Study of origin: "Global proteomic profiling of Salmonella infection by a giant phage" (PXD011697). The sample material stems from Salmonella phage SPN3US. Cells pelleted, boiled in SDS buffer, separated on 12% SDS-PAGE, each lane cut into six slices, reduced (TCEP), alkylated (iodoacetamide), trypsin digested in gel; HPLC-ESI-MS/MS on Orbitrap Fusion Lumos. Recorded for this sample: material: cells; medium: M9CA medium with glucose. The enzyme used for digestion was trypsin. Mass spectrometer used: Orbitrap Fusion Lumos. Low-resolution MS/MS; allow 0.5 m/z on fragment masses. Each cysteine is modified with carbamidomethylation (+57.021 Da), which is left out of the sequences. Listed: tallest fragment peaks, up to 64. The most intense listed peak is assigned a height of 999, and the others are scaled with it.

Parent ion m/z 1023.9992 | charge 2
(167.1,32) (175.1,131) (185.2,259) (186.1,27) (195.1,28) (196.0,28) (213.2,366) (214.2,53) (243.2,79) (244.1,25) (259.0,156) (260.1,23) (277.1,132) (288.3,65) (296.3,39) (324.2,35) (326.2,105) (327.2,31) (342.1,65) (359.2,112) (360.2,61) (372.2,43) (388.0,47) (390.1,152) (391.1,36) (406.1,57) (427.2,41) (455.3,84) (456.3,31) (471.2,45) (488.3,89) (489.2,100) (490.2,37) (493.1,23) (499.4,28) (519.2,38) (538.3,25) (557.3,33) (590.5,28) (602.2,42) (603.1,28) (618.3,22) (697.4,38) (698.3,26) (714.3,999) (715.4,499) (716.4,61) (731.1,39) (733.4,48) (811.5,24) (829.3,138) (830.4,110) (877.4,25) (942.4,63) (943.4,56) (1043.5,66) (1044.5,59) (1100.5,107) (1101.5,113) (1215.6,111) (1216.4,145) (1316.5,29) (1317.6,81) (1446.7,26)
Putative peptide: LVIEM[Oxidation]ETN[Deamidated]GTIDPEEAIR [leaning]
Fragment assignments: 714.3 y6, 715.4 y6 isotope, 213.2 b2, 185.2 a2, 829.3 y7, 175.1 y1, 359.2 y3, 1215.6 y11, 1100.5 y10, 326.2 b3, 488.3 y4, 455.3 b4, 1043.5 y9, 288.3 y2, 342.1 y3-17, 942.4 y8, 471.2 y4-17, 602.2 b5, 427.2 a4, 697.4 y6-17, 456.3 b4 isotope, 195.1 b2-18